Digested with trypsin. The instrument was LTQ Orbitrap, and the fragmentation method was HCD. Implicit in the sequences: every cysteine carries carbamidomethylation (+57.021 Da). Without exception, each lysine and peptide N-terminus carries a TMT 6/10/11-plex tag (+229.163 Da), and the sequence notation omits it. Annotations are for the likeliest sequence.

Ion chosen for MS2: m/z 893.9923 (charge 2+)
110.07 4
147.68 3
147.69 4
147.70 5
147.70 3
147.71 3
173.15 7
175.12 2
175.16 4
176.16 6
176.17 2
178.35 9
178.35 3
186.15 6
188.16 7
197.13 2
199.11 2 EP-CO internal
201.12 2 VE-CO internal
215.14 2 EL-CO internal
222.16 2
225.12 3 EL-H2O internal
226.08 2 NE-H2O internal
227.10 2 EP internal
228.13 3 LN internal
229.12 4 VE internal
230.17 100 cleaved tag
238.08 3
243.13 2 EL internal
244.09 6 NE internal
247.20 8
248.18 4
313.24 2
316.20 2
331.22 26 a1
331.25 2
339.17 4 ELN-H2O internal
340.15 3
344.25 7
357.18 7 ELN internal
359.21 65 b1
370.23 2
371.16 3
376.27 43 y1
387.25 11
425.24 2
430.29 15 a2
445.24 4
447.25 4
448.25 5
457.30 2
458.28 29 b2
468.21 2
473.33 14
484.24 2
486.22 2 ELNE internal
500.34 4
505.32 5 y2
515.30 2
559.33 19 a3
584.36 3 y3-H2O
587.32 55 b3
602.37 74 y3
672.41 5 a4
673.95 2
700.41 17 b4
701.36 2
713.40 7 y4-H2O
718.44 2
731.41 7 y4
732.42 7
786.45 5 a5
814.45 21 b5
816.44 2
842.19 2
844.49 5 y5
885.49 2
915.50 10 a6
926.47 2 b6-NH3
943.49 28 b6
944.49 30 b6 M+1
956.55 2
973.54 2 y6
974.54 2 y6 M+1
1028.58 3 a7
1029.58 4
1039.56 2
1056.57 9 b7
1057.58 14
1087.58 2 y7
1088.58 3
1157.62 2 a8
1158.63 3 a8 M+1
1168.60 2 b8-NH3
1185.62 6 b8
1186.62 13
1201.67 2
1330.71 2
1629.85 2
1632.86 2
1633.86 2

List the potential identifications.
1. EVELNELEPEK | confident